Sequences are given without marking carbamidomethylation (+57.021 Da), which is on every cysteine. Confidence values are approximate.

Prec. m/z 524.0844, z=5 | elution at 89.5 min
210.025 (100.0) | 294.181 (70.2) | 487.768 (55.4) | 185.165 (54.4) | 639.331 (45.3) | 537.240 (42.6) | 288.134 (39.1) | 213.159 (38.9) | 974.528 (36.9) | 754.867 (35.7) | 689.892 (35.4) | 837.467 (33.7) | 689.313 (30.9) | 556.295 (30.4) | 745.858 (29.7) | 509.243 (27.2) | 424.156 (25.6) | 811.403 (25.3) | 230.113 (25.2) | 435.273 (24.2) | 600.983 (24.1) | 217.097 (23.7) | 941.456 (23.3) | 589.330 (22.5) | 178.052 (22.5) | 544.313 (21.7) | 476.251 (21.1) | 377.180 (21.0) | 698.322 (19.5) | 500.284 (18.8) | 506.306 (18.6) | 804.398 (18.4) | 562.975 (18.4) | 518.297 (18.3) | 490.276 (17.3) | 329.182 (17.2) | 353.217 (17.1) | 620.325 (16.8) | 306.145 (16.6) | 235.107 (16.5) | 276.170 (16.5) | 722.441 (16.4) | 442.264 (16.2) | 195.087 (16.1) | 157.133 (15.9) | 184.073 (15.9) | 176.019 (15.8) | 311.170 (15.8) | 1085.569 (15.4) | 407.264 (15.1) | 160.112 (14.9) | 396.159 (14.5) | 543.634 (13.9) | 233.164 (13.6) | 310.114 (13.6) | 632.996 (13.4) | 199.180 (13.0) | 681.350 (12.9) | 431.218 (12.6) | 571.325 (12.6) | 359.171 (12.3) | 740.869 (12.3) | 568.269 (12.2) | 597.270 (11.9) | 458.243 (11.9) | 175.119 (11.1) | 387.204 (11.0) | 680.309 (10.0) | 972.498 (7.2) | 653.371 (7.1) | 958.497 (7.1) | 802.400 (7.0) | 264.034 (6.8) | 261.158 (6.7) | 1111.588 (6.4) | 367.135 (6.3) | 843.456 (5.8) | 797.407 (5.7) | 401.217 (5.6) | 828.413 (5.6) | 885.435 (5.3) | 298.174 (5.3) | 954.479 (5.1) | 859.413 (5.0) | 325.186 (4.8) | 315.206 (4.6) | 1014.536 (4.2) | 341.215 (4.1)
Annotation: 294.18: y2 | 407.26: y3 | 722.44: y6 | 837.47: y7 | 974.53: y8 | 487.77: y8^2 | 1111.59: y9 | 556.30: y9^2 | 543.63: y14^3 | 843.46: y15^2 | 600.98: y16^3 | 1014.54: y19^2 | 1085.57: y21^2 | 213.16: b2 | 518.30: b5 | 589.33: b6 | 276.17: y2-H2O | 500.28: b5-H2O | 571.33: b6-H2O | 639.33: b14-H2O^2 | 185.17: a2 | 230.11: internal SAA | 288.13: internal FSA-H2O | 306.15: internal FSA | 310.11: internal N(+0.98)GH | 367.14: internal GN(+0.98)GH | 377.18: internal FSAA
Candidate: VIFSAALGGN(+0.98)GHIGPIHHDTTLIFK
Certainty: fairly confident
Alternative assignments: nothing close
Elemental formula: C121H186N32O33; Calculated mass: 2615.3860 Da; Precursor error: -0.1 ppm; Bonds covered: 13 of 24; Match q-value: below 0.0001; Observed mass: 2615.386 Da; Residues the ladder does not order: V1-I2, F3-S4, L7-G9, H12-I16, T20-L22, F24-K25

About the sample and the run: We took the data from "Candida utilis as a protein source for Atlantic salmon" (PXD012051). The sample comes from Salmo salar. Sample details: material: blood plasma. The enzyme used for digestion was trypsin. Instrument = Q Exactive.